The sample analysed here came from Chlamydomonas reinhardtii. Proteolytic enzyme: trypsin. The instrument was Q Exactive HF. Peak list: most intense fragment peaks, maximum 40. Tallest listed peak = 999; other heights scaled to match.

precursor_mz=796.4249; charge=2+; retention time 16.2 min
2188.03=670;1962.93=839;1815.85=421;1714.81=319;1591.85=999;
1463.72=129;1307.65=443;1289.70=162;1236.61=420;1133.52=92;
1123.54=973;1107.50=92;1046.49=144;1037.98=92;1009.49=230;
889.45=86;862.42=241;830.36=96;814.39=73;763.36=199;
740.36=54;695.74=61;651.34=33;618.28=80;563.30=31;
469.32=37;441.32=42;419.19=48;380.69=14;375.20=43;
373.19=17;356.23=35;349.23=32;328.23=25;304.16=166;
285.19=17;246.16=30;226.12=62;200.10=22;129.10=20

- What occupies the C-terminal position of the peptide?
  The residue is arginine (R).

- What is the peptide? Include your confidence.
  KGVAINFVTKDDER (0.99)

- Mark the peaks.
  1591.85  prec
1123.54  y9
1307.65  y11
1236.61  y10
862.42  y7
1009.49  y8
763.36  y6
304.16  y2
1463.72  y13
419.19  y3
375.20  internal INF
441.32  a5
469.32  b5
356.23  b4
328.23  a4
285.19  b3

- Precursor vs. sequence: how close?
  Theoretical m/z 796.4256; mass error -0.8 ppm.

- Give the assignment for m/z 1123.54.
  m/z 1123.54 = y9; the last 9 residues (NFVTKDDER), charge 1+.